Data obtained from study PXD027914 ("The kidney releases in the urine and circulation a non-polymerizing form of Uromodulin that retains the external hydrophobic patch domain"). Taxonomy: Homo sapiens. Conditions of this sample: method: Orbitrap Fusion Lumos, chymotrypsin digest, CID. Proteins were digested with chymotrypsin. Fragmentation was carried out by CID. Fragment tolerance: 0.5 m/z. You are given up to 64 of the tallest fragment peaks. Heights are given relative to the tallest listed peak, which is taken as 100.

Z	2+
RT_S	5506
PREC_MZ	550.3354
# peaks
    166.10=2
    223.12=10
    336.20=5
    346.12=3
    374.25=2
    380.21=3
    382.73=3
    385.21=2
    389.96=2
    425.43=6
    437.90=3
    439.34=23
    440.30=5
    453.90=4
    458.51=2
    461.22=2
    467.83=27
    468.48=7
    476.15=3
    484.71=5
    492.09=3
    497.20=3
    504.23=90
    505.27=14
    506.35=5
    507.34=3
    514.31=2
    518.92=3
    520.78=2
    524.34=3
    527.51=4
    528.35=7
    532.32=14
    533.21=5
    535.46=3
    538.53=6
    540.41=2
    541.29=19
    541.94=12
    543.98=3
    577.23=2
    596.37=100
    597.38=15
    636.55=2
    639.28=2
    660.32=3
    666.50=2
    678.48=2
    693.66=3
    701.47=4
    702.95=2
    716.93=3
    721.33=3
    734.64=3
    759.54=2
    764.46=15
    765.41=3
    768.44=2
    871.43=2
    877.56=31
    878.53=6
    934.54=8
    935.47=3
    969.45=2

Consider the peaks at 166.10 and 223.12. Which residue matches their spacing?
Taking the difference yields 57.02, in agreement with glycine (G), residue mass 57.02.

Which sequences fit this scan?
IRAVGVPALGF
Certainty: 99%
Runners-up: none close

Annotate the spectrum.
* 166.10 = y1
* 223.12 = y2
* 336.20 = y3
* 439.34 = b9 2+
* 440.30 = b4
* 467.83 = b10 2+
* 504.23 = y5
* 505.27 = y5 13C
* 541.29 = prec-H2O 2+
* 596.37 = b6
* 597.38 = b6 13C
* 660.32 = y7
* 764.46 = b8
* 765.41 = b8 13C
* 877.56 = b9
* 878.53 = b9 13C
* 934.54 = b10
* 935.47 = b10 13C

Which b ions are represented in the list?
b4, b6, b8, b9 and b10.

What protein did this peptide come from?
Aminoacylase-1 (ACY1, Q03154), residues 352 to 362.

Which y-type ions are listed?
y1, y2, y3, y5 and y7.